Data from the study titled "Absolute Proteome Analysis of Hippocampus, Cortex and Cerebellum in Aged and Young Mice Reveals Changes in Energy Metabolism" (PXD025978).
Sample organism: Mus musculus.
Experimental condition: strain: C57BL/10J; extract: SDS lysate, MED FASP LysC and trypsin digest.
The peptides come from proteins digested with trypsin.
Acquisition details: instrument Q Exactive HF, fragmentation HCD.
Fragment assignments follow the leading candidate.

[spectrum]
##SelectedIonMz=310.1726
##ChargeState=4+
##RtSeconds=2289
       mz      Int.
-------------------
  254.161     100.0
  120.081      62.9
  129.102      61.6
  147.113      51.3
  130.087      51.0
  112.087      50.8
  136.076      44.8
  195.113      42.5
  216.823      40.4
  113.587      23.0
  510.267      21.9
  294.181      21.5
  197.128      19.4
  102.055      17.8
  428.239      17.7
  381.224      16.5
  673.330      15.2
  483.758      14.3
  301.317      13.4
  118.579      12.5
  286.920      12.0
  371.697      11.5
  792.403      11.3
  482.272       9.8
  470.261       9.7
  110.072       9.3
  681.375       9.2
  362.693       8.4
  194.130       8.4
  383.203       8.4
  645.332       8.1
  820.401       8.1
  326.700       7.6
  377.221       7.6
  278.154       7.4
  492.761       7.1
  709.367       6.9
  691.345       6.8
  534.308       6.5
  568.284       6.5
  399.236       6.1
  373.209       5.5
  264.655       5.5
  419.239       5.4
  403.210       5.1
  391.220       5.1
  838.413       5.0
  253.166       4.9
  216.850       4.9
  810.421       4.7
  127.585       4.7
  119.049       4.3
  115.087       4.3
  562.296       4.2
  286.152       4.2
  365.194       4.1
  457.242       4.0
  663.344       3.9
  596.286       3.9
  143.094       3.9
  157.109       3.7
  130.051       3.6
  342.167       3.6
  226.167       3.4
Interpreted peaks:
  147.113 y1
  294.181 y2
  457.242 y3
  371.697 y5 2+
  428.239 y6 2+
  492.761 y7 2+
  254.161 b2
  127.585 b2 2+
  383.203 b3
  326.700 b5 2+
  391.220 b6 2+
  129.102 y1-H2O
  130.087 y1-NH3
  362.693 y5-H2O 2+
  419.239 y6-H2O 2+
  483.758 y7-H2O 2+
  118.579 b2-H2O 2+
  365.194 b3-H2O
  226.167 a2
  286.152 int(RE)
  381.224 int(ELR-H2O)
  399.236 int(ELR)
  562.296 int(LREY)
  596.286 int(REYF)
  102.055 immonium E
  112.087 immonium R-NH3
  120.081 immonium F
  136.076 immonium Y
Candidate: RPELREYFK (confidence 99%)
Modified residues: none
Calculated monoisotopic mass: 1236.6615 Da
Precursor error: -0.2 ppm
Share of listed intensity explained: 63%
Cleavages seen: 7 of 8
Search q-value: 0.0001
Species: Mus musculus
Neutral mass: 1236.661 Da